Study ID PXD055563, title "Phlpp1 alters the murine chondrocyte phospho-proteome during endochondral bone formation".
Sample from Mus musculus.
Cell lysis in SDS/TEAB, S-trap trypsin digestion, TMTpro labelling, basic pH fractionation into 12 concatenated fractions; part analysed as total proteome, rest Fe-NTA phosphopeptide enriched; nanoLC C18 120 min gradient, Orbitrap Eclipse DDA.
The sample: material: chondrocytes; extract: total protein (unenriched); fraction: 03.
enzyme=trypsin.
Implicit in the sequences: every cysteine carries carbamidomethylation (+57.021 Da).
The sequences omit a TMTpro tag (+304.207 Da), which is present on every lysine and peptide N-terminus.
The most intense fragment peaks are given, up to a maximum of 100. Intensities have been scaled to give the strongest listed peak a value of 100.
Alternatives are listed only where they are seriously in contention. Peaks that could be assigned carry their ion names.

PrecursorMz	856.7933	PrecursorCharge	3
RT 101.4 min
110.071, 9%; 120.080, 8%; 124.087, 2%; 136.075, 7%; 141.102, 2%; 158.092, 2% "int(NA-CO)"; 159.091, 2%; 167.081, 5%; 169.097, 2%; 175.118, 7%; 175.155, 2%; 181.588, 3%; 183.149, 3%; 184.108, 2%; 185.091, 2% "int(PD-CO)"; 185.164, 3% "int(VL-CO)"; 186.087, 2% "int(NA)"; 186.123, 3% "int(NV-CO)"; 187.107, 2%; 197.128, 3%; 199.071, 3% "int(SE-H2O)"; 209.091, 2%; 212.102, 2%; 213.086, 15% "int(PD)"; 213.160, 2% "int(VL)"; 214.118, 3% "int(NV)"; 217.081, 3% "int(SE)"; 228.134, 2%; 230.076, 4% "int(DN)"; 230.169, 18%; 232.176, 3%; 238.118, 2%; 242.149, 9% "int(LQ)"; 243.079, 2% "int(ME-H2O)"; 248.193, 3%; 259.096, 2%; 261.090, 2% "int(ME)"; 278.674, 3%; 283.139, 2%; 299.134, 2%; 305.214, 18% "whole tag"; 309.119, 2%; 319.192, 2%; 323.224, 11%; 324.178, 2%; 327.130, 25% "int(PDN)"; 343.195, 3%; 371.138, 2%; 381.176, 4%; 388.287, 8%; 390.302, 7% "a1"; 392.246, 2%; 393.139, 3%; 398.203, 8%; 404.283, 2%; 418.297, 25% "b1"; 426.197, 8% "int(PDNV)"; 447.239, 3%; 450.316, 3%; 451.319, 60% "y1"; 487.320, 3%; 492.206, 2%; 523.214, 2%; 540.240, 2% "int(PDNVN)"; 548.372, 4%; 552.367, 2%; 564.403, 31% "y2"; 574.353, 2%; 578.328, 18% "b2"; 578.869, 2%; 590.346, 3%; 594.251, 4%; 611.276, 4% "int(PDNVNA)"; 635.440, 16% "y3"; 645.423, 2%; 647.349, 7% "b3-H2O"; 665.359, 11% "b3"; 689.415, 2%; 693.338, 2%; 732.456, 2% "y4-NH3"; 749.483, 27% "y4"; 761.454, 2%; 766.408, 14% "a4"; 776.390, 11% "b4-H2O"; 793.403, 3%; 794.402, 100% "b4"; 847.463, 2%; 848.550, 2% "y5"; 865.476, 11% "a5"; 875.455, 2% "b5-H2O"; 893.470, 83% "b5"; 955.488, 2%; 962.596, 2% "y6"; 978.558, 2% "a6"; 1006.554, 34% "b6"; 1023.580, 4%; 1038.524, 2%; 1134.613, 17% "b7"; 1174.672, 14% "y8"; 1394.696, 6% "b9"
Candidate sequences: {"ICSEVLQMEPDNVNALK": "confident, 99%"}
PTMs: only the fixed ones
Formula: C98[13C]14H188N24[15N]4O35S2
Mass error: -0.1 ppm
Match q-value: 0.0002
Neutral mass: 2567.358 Da